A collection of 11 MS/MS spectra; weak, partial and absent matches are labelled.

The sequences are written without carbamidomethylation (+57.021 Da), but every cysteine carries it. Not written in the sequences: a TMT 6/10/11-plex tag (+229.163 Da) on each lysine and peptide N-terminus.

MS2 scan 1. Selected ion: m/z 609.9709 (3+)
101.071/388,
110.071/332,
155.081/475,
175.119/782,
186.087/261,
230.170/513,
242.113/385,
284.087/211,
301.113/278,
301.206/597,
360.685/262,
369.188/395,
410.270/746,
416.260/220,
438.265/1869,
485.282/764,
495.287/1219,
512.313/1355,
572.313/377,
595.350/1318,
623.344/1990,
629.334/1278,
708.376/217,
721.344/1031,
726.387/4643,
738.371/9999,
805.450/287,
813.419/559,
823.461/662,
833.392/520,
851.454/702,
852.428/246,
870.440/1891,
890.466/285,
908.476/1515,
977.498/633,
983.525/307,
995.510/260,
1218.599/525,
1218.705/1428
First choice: AHGQDLGSP(ox)GSCIQR (0.70); else something unlisted (0.30)
Labelled peaks: 175.12 is y1+; 416.26 is y3+; 833.39 is y7+; 301.21 is b1+; 438.27 is b2+; 495.29 is b3+; 623.34 is b4+; 738.37 is b5+; 851.45 is b6+; 908.48 is b7+; 995.51 is b8+; 721.34 is b5-NH3+; 360.69 is b5-H2O++; 890.47 is b7-H2O+; 977.50 is b8-H2O+; 410.27 is a2+; 595.35 is a4+; 823.46 is a6+; 186.09 is int(GQ); 301.11 is int(GQD); 101.07 is Q immonium; 110.07 is H immonium; 230.17 is cleaved tag

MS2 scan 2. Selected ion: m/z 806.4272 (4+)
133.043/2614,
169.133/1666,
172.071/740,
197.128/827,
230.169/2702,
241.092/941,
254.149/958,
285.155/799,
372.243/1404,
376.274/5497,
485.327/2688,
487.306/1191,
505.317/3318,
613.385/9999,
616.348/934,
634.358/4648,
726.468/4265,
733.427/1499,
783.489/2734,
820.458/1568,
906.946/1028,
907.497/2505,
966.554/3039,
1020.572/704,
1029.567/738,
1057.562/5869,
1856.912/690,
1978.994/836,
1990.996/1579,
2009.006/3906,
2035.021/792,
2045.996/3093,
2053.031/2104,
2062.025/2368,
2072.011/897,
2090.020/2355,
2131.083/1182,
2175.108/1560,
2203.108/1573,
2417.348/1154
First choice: AALQIGNCLPVGIMPEGTIISSVEEK + a potassium ion in place of a proton (+37.956 Da) (site open) (0.90)
Labelled peaks: 376.27 is y1+; 505.32 is y2+; 634.36 is y3+; 733.43 is y4+; 820.46 is y5+; 907.50 is y6+; 1020.57 is y7+; 1856.91 is y15+; 2053.03 is y17+; 372.24 is b2+; 485.33 is b3+; 613.39 is b4+; 726.47 is b5+; 783.49 is b6+; 1057.56 is b8+; 2090.02 is b18+; 2203.11 is b19+; 487.31 is y2-H2O+; 616.35 is y3-H2O+; 2035.02 is y17-H2O+; 2072.01 is b18-H2O+; 1029.57 is a8+; 2062.03 is a18+; 2175.11 is a19+; 169.13 is int(PV-CO); 172.07 is int(GN); 197.13 is int(PV); 254.15 is int(PVG); 285.16 is int(IGN); 133.04 is C(cam) immonium; 230.17 is cleaved tag

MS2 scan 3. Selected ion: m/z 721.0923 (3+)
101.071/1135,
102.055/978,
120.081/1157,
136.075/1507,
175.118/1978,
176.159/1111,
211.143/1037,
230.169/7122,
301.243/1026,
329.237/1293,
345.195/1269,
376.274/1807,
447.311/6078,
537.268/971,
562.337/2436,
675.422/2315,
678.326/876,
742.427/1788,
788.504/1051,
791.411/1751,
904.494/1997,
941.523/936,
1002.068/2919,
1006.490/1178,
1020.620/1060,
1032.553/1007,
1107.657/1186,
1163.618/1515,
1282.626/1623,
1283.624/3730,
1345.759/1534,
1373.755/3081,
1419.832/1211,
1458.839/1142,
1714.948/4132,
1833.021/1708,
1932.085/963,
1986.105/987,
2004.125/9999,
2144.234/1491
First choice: no peptide assigned

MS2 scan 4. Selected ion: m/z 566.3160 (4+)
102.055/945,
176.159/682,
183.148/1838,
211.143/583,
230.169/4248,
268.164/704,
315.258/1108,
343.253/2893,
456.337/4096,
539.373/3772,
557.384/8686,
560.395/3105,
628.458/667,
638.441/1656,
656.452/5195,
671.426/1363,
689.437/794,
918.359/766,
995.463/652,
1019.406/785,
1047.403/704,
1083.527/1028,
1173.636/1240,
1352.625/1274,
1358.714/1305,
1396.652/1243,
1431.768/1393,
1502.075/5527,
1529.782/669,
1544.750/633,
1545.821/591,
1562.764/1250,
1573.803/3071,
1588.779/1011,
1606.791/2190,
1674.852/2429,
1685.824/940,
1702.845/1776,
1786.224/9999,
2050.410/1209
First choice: IITVPLGPDANTNELAK with a calcium ion in place of two protons (+37.947 Da); the site is not settled (0.90)
Labelled peaks: 560.40 is y3+; 689.44 is y4+; 1396.65 is y11+; 1606.79 is y13+; 343.25 is b1+; 456.34 is b2+; 557.38 is b3+; 656.45 is b4+; 1173.64 is b9+; 1358.71 is b11+; 1573.80 is b13+; 1702.85 is b14+; 671.43 is y4-H2O+; 1588.78 is y13-H2O+; 539.37 is b3-H2O+; 638.44 is b4-H2O+; 1685.82 is b14-NH3+; 315.26 is a1+; 628.46 is a4+; 1674.85 is a14+; 183.15 is int(PL-CO); 211.14 is int(PL); 268.16 is int(PLG); 102.06 is E immonium; 230.17 is cleaved tag

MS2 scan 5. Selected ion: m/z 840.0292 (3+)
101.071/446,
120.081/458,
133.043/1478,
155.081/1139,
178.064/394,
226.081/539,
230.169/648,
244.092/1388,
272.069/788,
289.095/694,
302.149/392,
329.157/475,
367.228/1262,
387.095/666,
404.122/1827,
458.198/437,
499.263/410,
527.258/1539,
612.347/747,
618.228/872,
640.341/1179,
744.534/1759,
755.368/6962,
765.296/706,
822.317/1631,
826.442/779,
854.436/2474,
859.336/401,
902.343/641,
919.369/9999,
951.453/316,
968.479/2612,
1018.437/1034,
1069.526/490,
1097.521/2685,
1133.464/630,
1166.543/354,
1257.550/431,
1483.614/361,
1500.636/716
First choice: HCIDVNECQDVPGFCEN(-nh3)GR (0.70); else something unlisted (0.30)
Labelled peaks: 329.16 is y3+; 458.20 is y4+; 618.23 is y5+; 765.30 is y6+; 822.32 is y7+; 919.37 is y8+; 1018.44 is y9+; 1133.46 is y10+; 367.23 is b1+; 527.26 is b2+; 640.34 is b3+; 755.37 is b4+; 854.44 is b5+; 968.48 is b6+; 1097.52 is b7+; 1257.55 is b8+; 1500.64 is b10+; 902.34 is y8-NH3+; 951.45 is b6-NH3+; 1483.61 is b10-NH3+; 499.26 is a2+; 612.35 is a3+; 826.44 is a5+; 1069.53 is a7+; 155.08 is int(PG); 226.08 is int(NE-H2O); 244.09 is int(NE); 289.10 is int(CQ); 302.15 is int(PGF); 387.10 is int(CEN(-nh3)); 404.12 is int(NEC); 101.07 is Q immonium; 120.08 is F immonium; 133.04 is C(cam) immonium; 230.17 is cleaved tag

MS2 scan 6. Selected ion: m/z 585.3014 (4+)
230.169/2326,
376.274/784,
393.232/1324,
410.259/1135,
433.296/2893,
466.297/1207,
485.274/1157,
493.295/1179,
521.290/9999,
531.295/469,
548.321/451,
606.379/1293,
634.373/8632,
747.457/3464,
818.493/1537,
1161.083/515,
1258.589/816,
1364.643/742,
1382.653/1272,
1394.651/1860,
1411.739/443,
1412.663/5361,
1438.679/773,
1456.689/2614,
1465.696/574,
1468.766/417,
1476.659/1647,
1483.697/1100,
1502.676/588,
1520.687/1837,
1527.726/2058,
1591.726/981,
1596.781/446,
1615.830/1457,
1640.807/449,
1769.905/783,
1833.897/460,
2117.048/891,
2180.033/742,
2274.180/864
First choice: YQILAPTAVSGQFM(ox)DGK plus a calcium ion in place of two protons (+37.947 Da), site not determined (0.35); else YQILAP(ox)TAVSGQFMDGK plus a calcium ion in place of two protons (+37.947 Da), site not determined (0.05); else something unlisted (0.60)
Too few site-determining ions to place the modification firmly.
Labelled peaks (top candidate): 376.27 is y1+; 433.30 is y2+; 1520.69 is y12+; 1591.73 is y13+; 393.23 is b1+; 521.29 is b2+; 634.37 is b3+; 747.46 is b4+; 818.49 is b5+; 1258.59 is y10-CH4SO+; 1456.69 is y12-CH4SO+; 1502.68 is y12-H2O+; 1527.73 is y13-CH4SO+; 1640.81 is y14-CH4SO+; 493.30 is a2+; 606.38 is a3+; 230.17 is cleaved tag

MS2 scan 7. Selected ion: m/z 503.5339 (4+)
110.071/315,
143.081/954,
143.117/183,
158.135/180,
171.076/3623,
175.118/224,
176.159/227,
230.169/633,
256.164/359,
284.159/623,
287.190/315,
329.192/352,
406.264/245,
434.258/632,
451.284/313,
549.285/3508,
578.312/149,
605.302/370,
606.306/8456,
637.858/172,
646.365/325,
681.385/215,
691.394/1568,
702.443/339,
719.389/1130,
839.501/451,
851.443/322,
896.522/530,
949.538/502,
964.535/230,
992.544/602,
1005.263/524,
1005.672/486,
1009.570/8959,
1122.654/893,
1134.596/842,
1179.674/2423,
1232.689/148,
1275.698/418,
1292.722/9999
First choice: GFDGIP(ox)GLP(ox)GHKGP(ox)R (0.65); else GFDGIP(ox)GLP(ox)GH(ox)KGPR (0.10); else something unlisted (0.25)
Too few site-determining ions to place the modification firmly.
Labelled peaks (top candidate): 175.12 is y1+; 702.44 is y4+; 839.50 is y5+; 896.52 is y6+; 1009.57 is y7+; 1122.65 is y8+; 1179.67 is y9+; 1292.72 is y10+; 287.19 is b1+; 434.26 is b2+; 549.29 is b3+; 606.31 is b4+; 719.39 is b5+; 992.54 is y7-NH3+; 1275.70 is y10-NH3+; 406.26 is a2+; 578.31 is a4+; 691.39 is a5+; 143.08 is int(P(ox)G-CO); 171.08 is int(P(ox)G); 284.16 is int(GIP(ox)); 110.07 is H immonium; 230.17 is cleaved tag

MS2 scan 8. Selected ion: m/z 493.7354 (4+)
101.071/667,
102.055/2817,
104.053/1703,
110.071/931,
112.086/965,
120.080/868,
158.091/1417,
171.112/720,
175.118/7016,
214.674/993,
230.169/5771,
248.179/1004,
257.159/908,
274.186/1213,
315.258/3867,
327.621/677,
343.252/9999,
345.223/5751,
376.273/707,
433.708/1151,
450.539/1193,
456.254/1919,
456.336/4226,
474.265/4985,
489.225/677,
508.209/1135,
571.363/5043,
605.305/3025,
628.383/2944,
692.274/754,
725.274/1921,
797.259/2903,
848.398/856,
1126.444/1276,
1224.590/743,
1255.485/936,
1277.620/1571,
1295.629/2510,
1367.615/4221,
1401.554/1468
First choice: IIDGAEELGSDMEAVR + a calcium ion in place of two protons (+37.947 Da) (site open) (0.90)
Labelled peaks: 175.12 is y1+; 274.19 is y2+; 345.22 is y3+; 474.27 is y4+; 605.31 is y5+; 1401.55 is y13+; 343.25 is b1+; 456.34 is b2+; 571.36 is b3+; 628.38 is b4+; 1367.62 is b11+; 158.09 is y1-NH3+; 257.16 is y2-NH3+; 456.25 is y4-H2O+; 1126.44 is y10-H2O+; 1255.49 is y11-H2O+; 692.27 is y13-H2O++; 315.26 is a1+; 489.23 is precursor-H2O++++; 171.11 is int(LG); 102.06 is E immonium; 104.05 is M immonium; 112.09 is R-NH3 immonium; 230.17 is cleaved tag

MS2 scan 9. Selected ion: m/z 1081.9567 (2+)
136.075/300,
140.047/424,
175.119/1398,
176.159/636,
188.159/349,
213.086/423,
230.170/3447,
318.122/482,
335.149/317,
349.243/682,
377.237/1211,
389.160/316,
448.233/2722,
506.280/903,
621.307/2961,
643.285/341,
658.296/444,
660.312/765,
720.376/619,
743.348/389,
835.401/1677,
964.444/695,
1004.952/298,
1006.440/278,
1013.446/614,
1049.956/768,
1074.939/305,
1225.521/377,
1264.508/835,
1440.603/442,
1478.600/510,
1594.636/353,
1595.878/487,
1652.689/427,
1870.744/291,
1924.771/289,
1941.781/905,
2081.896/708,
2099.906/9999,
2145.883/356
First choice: FEDVN(deam)ECTM(ox)MPDLCR (0.50); else FEDVN(deam)ECTMM(ox)PDLCR (0.50)
Too few site-determining ions to place the modification firmly.
Labelled peaks (top candidate): 175.12 is y1+; 335.15 is y2+; 448.23 is y3+; 660.31 is y5+; 377.24 is b1+; 506.28 is b2+; 621.31 is b3+; 720.38 is b4+; 835.40 is b5+; 964.44 is b6+; 1225.52 is b8+; 318.12 is y2-NH3+; 643.29 is y5-NH3+; 1264.51 is y10-CH4SO+; 1478.60 is y12-CH4SO+; 349.24 is a1+; 1049.96 is precursor-CH4SO++; 230.17 is cleaved tag

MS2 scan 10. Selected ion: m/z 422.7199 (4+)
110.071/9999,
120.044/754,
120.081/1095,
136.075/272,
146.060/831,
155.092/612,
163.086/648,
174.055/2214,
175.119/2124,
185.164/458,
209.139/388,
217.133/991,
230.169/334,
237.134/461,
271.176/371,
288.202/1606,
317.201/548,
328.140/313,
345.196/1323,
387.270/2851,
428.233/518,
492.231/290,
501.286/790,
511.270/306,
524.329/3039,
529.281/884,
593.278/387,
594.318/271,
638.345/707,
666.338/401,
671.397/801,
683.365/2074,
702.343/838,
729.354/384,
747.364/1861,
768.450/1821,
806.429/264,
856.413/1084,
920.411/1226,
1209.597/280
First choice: DM(ox)THW(kyn)PFHVIR (0.90)
Mods: oxidation on M2 and oxidation to kynurenine on W5
Theoretical neutral mass: 1686.8503 Da
Intensity explained: 69%
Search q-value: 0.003
Labelled peaks: 175.12 is y1+; 288.20 is y2+; 387.27 is y3+; 524.33 is y4+; 671.40 is y5+; 768.45 is y6+; 345.20 is b1+; 492.23 is b2+; 593.28 is b3+; 920.41 is b5+; 271.18 is y2-NH3+; 428.23 is b2-CH4SO+; 529.28 is b3-CH4SO+; 666.34 is b4-CH4SO+; 856.41 is b5-CH4SO+; 317.20 is a1+; 209.14 is int(HV-CO); 237.13 is int(HV); 328.14 is int(HW(kyn)); 110.07 is H immonium; 120.08 is F immonium; 230.17 is cleaved tag

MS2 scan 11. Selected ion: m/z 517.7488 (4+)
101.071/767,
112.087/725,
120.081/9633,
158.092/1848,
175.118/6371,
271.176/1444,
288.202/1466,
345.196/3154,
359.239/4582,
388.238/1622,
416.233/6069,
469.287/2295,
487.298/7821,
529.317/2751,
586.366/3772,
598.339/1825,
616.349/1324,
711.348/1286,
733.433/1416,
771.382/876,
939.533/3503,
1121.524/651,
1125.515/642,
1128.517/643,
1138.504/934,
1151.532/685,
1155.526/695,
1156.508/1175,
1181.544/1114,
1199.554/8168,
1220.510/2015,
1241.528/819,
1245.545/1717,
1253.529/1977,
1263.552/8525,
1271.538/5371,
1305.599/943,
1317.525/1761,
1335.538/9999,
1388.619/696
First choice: DALSM(ox)FSANDFVQALR and a calcium ion in place of two protons (+37.947 Da), position not fixed by the fragments (0.90)
Labelled peaks: 175.12 is y1+; 288.20 is y2+; 359.24 is y3+; 487.30 is y4+; 586.37 is y5+; 733.43 is y6+; 345.20 is b1+; 416.23 is b2+; 529.32 is b3+; 616.35 is b4+; 1335.54 is b10+; 158.09 is y1-NH3+; 271.18 is y2-NH3+; 469.29 is y4-H2O+; 1388.62 is y12-CH4SO+; 598.34 is b4-H2O+; 1271.54 is b10-CH4SO+; 1317.53 is b10-H2O+; 388.24 is a2+; 101.07 is Q immonium; 112.09 is R-NH3 immonium; 120.08 is F immonium

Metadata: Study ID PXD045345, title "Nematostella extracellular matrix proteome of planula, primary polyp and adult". Sample origin: Nematostella vectensis. The digestion used trypsin. Instrument = Q Exactive.